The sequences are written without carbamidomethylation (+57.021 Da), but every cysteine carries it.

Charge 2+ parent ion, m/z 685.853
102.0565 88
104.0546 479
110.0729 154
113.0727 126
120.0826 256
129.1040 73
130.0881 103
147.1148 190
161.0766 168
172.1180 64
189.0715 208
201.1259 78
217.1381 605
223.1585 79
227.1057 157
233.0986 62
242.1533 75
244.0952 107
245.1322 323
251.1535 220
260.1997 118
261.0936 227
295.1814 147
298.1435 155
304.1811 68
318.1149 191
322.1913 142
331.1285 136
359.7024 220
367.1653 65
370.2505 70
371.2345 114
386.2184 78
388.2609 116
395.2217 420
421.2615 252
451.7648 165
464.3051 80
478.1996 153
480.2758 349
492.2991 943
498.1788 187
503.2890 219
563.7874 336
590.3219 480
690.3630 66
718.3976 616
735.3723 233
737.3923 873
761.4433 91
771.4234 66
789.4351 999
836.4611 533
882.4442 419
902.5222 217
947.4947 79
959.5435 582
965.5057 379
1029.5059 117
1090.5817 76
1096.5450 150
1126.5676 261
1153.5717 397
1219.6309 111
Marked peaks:
102.0565	imm(E)
104.0546	imm(M)
120.0826	imm(F)
217.1381	a_2
245.1322	b_2
563.7874	y_10²⁺
735.3723	y_7
882.4442	y_8
1029.5059	y_9
1126.5676	y_10
First choice: MIPFFGSSELSR
How sure: strong
Alternatives: none found
Explained intensity: 20%
Cleavages seen: 4 of 11
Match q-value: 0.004
Source protein: Protein DltD (dltD, A0AAW9K235)
Location: 66-77
Residues whose order the peaks leave open: M1-I2, G6-R12

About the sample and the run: Sample conditions: material: bacterial cells; medium: meat simulation medium; time: exponential growth phase. Proteins were subjected to digestion with trypsin. Acquisition: HCD on Q Exactive HF-X.